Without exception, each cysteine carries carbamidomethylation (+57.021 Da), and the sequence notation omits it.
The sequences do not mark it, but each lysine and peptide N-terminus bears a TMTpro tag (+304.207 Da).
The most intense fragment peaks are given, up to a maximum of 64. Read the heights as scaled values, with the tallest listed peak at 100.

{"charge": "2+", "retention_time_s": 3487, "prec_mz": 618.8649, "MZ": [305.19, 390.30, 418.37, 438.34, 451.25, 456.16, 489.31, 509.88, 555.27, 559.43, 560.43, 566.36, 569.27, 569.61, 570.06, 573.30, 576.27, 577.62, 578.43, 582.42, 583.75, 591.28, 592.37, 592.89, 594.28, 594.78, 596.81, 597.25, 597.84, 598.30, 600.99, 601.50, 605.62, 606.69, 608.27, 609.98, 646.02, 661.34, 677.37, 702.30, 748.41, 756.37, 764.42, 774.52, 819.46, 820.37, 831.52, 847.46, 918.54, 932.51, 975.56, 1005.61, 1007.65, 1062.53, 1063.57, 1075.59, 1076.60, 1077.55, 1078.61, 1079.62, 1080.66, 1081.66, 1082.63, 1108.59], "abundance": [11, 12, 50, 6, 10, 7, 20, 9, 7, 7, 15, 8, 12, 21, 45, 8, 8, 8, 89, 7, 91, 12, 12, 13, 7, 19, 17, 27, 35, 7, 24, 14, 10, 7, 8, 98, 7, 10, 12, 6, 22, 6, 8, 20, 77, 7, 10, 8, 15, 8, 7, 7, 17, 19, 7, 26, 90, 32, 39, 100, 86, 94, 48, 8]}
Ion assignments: {"a(1)": 390.30, "b(1)": 418.37, "b(2)": 489.31, "y(6)-NH3": 559.43, "b(3)": 560.43, "y(6)": 576.27, "parent-H2O++": 609.98, "b(4)": 661.34, "y(7)": 677.37, "y(8)": 748.41, "b(5)-H2O": 756.37, "b(5)": 774.52, "y(9)": 819.46, "y(9) isotope": 820.37, "b(6)": 831.52, "b(7)": 918.54, "b(8)": 975.56, "b(9)": 1062.53, "b(9) isotope": 1063.57}
Sequence: LAATLGSGSR, very high
Modified residues: only the fixed ones
Monoisotopic mass: 1235.7158 Da
Error: -0.5 ppm
Observed mass: 1235.715 Da
Residues whose order the peaks leave open: none

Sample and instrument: The sample was sourced from Streptomyces formicae. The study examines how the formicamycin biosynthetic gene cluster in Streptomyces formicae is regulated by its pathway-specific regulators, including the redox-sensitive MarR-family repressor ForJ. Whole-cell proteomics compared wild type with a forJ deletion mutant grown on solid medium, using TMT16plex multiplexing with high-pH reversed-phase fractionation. Sample conditions: material: whole-cell biomass; medium: SFM agar; time: 5 days growth. Proteins were proteolysed with trypsin. Fragmentation by CID; spectra measured on Orbitrap Eclipse. Low-resolution MS/MS; allow 0.5 m/z on fragment masses.